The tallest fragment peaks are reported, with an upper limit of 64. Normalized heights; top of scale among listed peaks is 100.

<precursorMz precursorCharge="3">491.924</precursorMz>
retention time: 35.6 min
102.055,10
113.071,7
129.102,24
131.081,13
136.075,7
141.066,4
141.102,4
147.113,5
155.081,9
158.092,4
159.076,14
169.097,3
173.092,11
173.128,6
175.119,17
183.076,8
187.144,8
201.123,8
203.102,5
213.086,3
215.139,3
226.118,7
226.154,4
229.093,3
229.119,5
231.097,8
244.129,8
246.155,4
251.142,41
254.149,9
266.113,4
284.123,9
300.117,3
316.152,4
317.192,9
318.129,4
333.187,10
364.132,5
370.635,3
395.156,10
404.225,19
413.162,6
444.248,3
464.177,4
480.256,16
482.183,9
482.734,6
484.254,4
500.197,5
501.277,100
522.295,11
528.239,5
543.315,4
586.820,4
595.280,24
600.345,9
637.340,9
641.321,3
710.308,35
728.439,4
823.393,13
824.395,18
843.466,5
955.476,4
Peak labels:
- 501.277: y5+
- 251.142: y5++
- 404.225: y4+
- 175.119: y1+
- 159.076: int GT
- 131.081: int GT-CO
- 173.092: a2+
- 522.295: y10++
- 102.055: a1+
- 333.187: y3+
- 284.123: b3-H2O+
- 600.345: y6+
- 637.340: y12++
- 244.129: int DK
- 183.076: b2-H2O+
- 201.123: int SL
- 231.097: int TE
- 226.118: int PAG
- 173.128: int SL-CO
- 413.162: b4-H2O+
- 843.466: y8+
- 500.197: b5-H2O+
- 229.119: int LD
- 203.102: int TE-CO
- 728.439: y7+
- 318.129: int TES
- 141.066: int GT-H2O
- 484.254: y5-NH3+
- 955.476: b9-H2O+
- 141.102: int PA-CO
- 586.820: y11++
- 316.152: int SLD
- 158.092: y1-NH3+
- 213.086: int TE-H2O
- 641.321: b13-H2O++
- 300.117: int TES-H2O
- 444.248: int SLDK
- 169.097: int PA
Rank 1: EATESLDKVPAGTR - 0.99
Mods: none
Theoretical neutral mass: 1472.7471 Da
Bonds covered: 10 of 13
From protein: 4-hydroxy-3-methylbut-2-en-1-yl diphosphate synthase (ferredoxin), chloroplastic (AXG93_4874s1380, A0A176WGN2)
Residues: 512-525
Measured neutral mass: 1472.750 Da

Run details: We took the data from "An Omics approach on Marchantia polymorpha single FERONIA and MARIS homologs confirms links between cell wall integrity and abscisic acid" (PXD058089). Sample species: Marchantia polymorpha. Recorded for this sample: run type: fraction series; material: thallus with rhizoids; pooled conditions: Tak-1, Tak-2, Mpfer-1, Mpmri-1; extract: strong cation exchange fractionation; fraction: SCX fraction 5. Enzyme: trypsin. Run on Q Exactive Plus, fragmented with HCD.